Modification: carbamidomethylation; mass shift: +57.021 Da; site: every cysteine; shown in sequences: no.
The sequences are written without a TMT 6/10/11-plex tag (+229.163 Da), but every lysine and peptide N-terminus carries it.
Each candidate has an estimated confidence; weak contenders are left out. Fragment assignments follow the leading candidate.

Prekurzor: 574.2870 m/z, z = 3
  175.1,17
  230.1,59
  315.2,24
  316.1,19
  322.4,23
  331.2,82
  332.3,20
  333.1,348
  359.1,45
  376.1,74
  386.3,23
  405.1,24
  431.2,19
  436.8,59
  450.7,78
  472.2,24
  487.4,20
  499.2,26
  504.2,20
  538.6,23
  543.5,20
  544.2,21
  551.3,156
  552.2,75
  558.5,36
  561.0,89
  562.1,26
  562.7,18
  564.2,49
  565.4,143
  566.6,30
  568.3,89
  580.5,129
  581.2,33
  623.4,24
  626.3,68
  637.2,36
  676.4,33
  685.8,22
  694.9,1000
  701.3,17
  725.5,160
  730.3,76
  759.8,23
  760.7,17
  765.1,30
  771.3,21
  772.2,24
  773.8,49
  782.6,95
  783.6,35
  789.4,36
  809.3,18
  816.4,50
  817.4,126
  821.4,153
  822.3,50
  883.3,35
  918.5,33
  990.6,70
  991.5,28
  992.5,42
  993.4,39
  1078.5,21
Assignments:
175.1	y1
333.1	y3
561.0	y5
821.4	y7
1078.5	y9
386.3	b1
499.2	b6++
580.5	b7++
694.9	b9++
730.3	b10++
773.8	b11++
315.2	y3-H2O
626.3	b3-NH3
883.3	b5-NH3
568.3	parent-H2O+++
562.1	y5 13C
822.3	y7 13C
Candidate: RPCPCPYIDASR (99%)
Modified residues: only the fixed ones
Elemental formula: C70[13C]4H118N21[15N]O21S2
Mass error: +0.2 ppm
Intensity explained: 51%
Backbone bonds with an ion: 8 of 11
Protein match: Basement membrane-specific heparan sulfate proteoglycan core protein (HSPG2, P98160)
Organism: Homo sapiens
Neutral mass: 1719.839 Da

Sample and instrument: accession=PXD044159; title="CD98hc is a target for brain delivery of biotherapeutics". Organism of origin: Homo sapiens. Enzyme: trypsin. The instrument was Orbitrap Fusion, and the fragmentation method was CID. Fragment tolerance: 0.5 m/z.